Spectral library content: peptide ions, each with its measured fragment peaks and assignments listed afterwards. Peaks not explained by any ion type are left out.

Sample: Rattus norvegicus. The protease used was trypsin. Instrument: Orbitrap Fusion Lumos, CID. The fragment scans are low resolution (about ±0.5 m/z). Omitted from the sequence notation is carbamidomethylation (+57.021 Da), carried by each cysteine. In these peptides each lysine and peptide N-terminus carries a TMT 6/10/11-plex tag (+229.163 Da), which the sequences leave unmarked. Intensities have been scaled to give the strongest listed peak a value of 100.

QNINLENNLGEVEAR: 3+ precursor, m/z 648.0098
375.3 20 y3
474.2 22 y4
501.4 19 y9^2
565.8 14 y10^2
585.4 91 b8^2 or b3
603.3 13 y5
622.4 16 y11^2
660.3 100 y6
661.3 37 y6 M+1
699.4 17 b4
735.1 28 b11^2
773.4 18 y7
812.5 14 b5
941.5 15 b6
1001.5 10 y9
P(correct): 99%

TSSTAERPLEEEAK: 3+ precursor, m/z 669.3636
376.2 22 y1
447.3 69 y2
467.8 29 y10^3
481.7 78 b7^2
576.3 49 y3
600.9 84 y8^2
642.5 24 b10-18^2
651.4 89 b10^2
663.4 96 precursor-18^3
677.3 20 b5
705.4 79 y4
715.8 47 b11^2
751.4 21 y11^2
780.5 86 b12^2
795.0 22 y12^2
806.4 61 b6
816.2 33 b13^2
834.4 27 y5
838.6 100 y13^2
945.4 47 b7-17
1044.6 77 y7
1045.5 24 y7 M+1
P(correct): 99%

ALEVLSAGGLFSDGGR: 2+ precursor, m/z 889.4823
289.2 39 y3
543.3 94 b3
642.4 68 b4
755.6 78 b5
814.6 53 a6
824.7 61 b6-18
842.5 40 b6
865.4 63 y9
880.6 51 precursor-18^2
895.5 34 b7-18
936.5 40 y10
970.7 28 b8
1023.5 88 y11
1136.7 78 y12
1140.8 36 b10
1235.7 67 y13
1364.8 40 y14
1477.8 30 y15
1489.9 100 b13
P(correct): 99%